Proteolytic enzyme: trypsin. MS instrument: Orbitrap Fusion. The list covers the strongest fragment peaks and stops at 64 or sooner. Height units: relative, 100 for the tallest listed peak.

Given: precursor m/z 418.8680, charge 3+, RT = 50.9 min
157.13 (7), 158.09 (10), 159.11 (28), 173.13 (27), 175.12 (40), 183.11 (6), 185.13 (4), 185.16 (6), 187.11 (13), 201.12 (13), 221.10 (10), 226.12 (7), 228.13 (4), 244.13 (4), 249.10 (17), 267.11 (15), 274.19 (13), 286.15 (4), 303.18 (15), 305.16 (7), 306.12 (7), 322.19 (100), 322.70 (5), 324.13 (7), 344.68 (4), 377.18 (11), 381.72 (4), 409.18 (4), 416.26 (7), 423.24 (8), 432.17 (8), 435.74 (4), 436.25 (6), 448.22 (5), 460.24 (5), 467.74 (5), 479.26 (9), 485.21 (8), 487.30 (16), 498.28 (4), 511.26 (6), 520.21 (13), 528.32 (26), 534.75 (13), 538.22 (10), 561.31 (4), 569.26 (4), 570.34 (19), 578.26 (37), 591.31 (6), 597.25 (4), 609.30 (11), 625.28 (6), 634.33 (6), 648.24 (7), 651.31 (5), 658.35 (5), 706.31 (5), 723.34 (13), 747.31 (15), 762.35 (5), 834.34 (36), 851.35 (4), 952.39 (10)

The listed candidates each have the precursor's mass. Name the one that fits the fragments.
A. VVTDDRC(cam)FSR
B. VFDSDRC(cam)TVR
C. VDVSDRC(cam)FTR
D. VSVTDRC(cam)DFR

It is D, VSVTDRC(cam)DFR. Count the b and y ions that match: 3 for A, 3 for B, 3 for C and 9 for D.

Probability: 99%
Interpreted peaks:
y_1-NH3: 158.09
a_2: 159.11
y_1: 175.12
b_2: 187.11
y_2-NH3: 305.16
y_2: 322.19
y_5++: 377.18
internal DRC(cam): 432.17
y_7++: 485.21
y_8++: 534.75
y_9-H2O++: 569.26
y_9++: 578.26
y_4: 597.25
b_6: 658.35
y_6-NH3: 851.35
y_7-NH3: 952.39
Looks chimeric with: EHGVDLSGDKM(ox)ALQR [z=4] - b_2 267.11, y_2 303.18, b_3 324.13, y_3 416.26, y_4 487.30, y_5 634.33, b_6 651.31